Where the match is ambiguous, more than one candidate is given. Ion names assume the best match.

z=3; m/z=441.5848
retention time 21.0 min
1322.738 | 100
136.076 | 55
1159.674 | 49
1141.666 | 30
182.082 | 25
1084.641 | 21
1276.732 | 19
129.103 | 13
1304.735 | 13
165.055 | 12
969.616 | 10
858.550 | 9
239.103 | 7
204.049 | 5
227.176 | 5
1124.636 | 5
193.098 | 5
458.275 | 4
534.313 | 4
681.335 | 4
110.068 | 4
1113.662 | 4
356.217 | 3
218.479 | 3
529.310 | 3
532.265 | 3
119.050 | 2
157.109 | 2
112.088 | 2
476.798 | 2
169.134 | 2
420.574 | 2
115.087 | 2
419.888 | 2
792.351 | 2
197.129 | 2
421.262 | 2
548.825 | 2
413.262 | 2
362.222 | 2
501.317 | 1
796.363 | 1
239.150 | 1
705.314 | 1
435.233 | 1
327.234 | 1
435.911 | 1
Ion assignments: 182.082 y1 +Y, 239.103 y2 +G, 327.234 b5++, 421.262 b7++ +GM, 969.616 b8 +K, 1084.641 b9 +D, 1141.666 b10 +G, 239.150 b2-NH3, 476.798 b8-NH3++, 534.313 b9-NH3++, 1124.636 b10-NH3, 435.911 prec-NH3+++, 1322.738 prec, 112.088 imm. R-NH3, 136.076 imm. Y
Peptide call: RVLKRGMKDGY 99%
Mods: none; Calculated mass: 1321.7289 Da; Protein's organism: Homo sapiens

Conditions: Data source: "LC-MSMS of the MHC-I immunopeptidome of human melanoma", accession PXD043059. The sample under study is from Homo sapiens. Sample details: extract: MHC class I immunoprecipitated peptides. Peptides analyzed as is, no protease digest. Tandem mass spectra were obtained on orbitrap.